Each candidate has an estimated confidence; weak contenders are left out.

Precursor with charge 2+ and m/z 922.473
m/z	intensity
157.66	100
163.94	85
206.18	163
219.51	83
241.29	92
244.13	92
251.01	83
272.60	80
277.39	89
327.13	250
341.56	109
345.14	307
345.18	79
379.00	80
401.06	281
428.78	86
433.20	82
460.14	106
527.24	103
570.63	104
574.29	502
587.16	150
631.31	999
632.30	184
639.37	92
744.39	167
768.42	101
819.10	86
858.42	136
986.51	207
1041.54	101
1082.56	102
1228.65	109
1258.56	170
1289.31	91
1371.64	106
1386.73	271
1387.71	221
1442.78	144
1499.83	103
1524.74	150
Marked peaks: 433.20: y3; 631.31: y5; 744.39: y6; 986.51: y8; 1228.65: y10; 1386.73: y12; 345.14: b3; 858.42: b8; 1082.56: y9-17; 327.13: b3-18; 527.24: b5-18
Candidates, best first:
* ESQISAEIELLPTND(+57.02)K, probability 35%
Precursor neutral mass: 1842.931 Da

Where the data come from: The sample comes from Rattus rattus. The study asks whether p70S6 kinase phosphorylates the μ2 subunit (Ap2m1) of the endocytic adaptor complex AP2. Experimental condition: treatment: vehicle (DMSO). Cleavage enzyme: trypsin. Instrument used: LTQ Orbitrap Elite. Fragmentation used: HCD.